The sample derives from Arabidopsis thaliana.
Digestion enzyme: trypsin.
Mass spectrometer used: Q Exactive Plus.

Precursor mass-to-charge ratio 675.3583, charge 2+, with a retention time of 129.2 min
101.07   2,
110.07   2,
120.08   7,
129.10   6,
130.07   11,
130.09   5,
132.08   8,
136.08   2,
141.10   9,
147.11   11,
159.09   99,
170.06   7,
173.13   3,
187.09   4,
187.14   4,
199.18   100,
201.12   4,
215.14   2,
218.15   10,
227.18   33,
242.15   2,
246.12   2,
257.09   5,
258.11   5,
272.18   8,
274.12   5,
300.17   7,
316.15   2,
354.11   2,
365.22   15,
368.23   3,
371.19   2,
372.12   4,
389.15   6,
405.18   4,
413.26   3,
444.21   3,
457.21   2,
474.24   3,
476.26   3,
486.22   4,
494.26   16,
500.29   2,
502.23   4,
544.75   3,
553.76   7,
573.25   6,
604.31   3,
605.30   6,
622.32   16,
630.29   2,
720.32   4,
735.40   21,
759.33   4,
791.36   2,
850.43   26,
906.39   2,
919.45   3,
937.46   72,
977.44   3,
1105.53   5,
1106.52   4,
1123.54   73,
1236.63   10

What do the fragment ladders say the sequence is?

Precursor at m/z 675.3583 and 2+, hence neutral mass 1348.702 Da.

y ladder, starting at 19.018 for water plus a proton, read from the C-terminus:
y1 147.11: +128.09 = K
y2 218.15: +71.04 = A
y3 365.22: +147.07 = F
y4 494.26: +129.04 = E
y5 622.32: +128.06 = Q
y6 735.40: +113.08 = L/I
y7 850.43: +115.03 = D
y8 937.46: +87.03 = S
y9 1123.54: +186.08 = W
y10 1236.63: +113.09 = L/I
Beyond the last y ion, up to the whole peptide (MH+): 113.08 = L/I

In the b series, reading runs from the N-terminus and begins at a proton (1.007):
b2 227.18: +226.17 = a gap consistent with L/I + L/I
b3 413.26: +186.08 = W
b4 500.29: +87.03 = S

matched_peptide = ILWSDIQEFAK; calculated_mass = 1348.703 Da. Caveat: nothing in these steps tells L from I.

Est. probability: 99%
Interpreted peaks: 101.07 [immonium Q]; 120.08 [immonium F]; 129.10 [y1-H2O]; 130.09 [y1-NH3]; 147.11 [y1]; 159.09 [immonium W]; 199.18 [a2]; 201.12 [y2-NH3]; 218.15 [y2]; 227.18 [b2]; 242.15 [int(IQ)]; 246.12 [int(WS-CO)]; 258.11 [int(QE)]; 272.18 [int(LW-CO)]; 274.12 [int(WS)]; 300.17 [int(LW)]; 316.15 [int(SDI)]; 365.22 [y3]; 371.19 [int(IQE)]; 389.15 [int(WSD)]; 405.18 [int(QEF)]; 413.26 [b3]; 444.21 [int(SDIQ)]; 486.22 [int(DIQE)]; 494.26 [y4]; 500.29 [b4]; 502.23 [int(LWSD)]; 553.76 [y9-NH3^2]; 604.31 [y5-H2O]; 605.30 [y5-NH3]; 622.32 [y5]; 735.40 [y6]; 850.43 [y7]; 919.45 [y8-H2O]; 937.46 [y8]; 1105.53 [y9-H2O]; 1106.52 [y9-NH3]; 1123.54 [y9]; 1236.63 [y10]